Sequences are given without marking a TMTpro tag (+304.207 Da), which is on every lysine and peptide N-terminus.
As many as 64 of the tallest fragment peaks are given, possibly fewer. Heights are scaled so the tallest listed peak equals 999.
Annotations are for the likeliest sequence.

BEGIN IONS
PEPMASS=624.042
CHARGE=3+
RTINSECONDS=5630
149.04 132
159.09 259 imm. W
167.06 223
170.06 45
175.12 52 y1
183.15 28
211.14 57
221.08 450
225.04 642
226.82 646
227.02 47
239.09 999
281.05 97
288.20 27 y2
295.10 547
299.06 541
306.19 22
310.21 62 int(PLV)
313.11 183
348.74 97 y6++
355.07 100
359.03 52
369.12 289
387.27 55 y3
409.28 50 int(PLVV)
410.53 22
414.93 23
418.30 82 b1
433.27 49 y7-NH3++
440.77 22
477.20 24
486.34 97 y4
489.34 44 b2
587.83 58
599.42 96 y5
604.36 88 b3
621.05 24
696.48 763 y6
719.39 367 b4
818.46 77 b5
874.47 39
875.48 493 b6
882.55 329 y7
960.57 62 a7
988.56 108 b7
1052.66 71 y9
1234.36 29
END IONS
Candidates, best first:
- LADDVGIWPLVVIR - high, 99%
PTMs: only the fixed ones | Molecular formula: C82[13C]7H145N19[15N]2O22 | Share of listed intensity explained: 38% | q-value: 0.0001 | Precursor neutral mass: 1869.104 Da

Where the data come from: The digestion used trypsin. Spectra from Orbitrap Fusion Lumos.